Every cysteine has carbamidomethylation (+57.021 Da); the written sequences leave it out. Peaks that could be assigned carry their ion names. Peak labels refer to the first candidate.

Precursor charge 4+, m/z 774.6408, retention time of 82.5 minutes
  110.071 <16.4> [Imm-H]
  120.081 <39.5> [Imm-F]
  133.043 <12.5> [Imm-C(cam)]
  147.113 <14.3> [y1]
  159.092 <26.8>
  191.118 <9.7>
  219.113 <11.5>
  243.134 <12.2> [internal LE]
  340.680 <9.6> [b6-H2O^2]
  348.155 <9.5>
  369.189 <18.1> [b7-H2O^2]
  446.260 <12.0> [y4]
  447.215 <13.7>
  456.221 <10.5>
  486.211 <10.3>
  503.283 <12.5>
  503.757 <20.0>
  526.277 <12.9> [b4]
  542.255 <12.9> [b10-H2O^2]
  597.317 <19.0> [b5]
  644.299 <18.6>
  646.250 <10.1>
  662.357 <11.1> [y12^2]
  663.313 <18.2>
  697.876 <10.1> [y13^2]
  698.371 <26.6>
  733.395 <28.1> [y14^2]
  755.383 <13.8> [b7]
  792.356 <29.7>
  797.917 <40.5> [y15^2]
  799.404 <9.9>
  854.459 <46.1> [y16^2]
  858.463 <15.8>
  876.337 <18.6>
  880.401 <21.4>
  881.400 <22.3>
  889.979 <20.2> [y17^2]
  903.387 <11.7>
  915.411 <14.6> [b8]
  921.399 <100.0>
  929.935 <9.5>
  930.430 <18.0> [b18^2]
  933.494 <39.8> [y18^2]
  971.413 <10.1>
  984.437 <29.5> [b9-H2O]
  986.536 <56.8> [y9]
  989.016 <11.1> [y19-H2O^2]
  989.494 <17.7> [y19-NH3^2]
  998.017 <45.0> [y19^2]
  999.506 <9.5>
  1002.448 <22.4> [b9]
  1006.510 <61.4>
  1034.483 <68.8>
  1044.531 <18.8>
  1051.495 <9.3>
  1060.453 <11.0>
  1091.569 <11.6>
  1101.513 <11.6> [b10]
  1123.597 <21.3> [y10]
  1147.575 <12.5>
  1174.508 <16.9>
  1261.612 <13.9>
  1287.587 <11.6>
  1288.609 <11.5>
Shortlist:
1. HFLQATGCSVESALEAASLHPAQMLGLEK - confident
Modified residues: only the fixed ones | Formula: C134H215N37O43S2 | Monoisotopic mass: 3094.5216 Da | Precursor mass error: +4.0 ppm | Cleavages seen: 18 of 28 | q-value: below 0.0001 | Organism: Mus musculus | Order taken from the database: H1-Q4, T6-G7, P21-L25, G26-E28

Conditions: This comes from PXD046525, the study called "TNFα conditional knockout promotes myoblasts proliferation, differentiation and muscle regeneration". Organism(s): Mus musculus. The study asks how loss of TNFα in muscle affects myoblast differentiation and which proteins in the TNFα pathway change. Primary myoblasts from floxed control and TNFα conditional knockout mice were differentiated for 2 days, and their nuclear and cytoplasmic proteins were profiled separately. Conditions of this sample: material: primary myoblasts; genotype: floxed control (Tnf flox); time: 2 days differentiation; extract: cytoplasmic protein fraction. enzyme=trypsin. Spectra were recorded on Orbitrap Exploris 480 using HCD fragmentation.